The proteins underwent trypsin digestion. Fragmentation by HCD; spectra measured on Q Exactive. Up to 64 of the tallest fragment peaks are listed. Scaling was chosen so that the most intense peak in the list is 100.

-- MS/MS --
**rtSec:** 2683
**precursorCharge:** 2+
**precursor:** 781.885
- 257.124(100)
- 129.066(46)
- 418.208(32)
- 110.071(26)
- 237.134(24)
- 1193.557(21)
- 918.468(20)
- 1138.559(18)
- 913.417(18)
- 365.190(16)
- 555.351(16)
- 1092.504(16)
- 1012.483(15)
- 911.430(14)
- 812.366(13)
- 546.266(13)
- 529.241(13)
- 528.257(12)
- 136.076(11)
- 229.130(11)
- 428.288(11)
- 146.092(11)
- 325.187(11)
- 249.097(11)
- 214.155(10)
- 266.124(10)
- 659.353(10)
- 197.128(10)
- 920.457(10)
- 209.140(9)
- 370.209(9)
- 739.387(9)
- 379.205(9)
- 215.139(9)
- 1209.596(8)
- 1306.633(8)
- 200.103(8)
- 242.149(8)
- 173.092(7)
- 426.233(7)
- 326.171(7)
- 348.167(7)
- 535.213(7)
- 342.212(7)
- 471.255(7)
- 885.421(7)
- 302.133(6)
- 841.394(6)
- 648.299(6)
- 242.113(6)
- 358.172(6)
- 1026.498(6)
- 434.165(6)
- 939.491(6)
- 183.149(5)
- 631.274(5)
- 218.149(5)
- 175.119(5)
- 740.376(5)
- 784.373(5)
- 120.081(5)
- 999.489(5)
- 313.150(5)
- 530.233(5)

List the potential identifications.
{"GAQLTGDNFIQHVY": 0.99}

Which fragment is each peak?
ion	m/z
Imm-H	110.07
Imm-F	120.08
b(2)+	129.07
Imm-Y	136.08
int LT-H2O	197.13
int AQ	200.10
int HV-CO	209.14
int QL-CO	214.16
int LT	215.14
a(3)+	229.13
int HV	237.13
int QL	242.15
b(3)+	257.12
int QH	266.12
a(4)+	342.21
int QHV	365.19
b(4)+	370.21
int IQH	379.21
y(3)+	418.21
int GDNF	434.17
b(5)+	471.26
y(4)-H2O+	528.26
y(4)-NH3+	529.24
y(4)+	546.27
y(5)+	659.35
y(7)+	920.46
b(10)-H2O+	999.49
y(9)+	1092.50
y(10)+	1193.56
y(11)+	1306.63

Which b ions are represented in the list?
b2, b3, b4 and b5.

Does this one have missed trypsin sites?
Zero missed sites.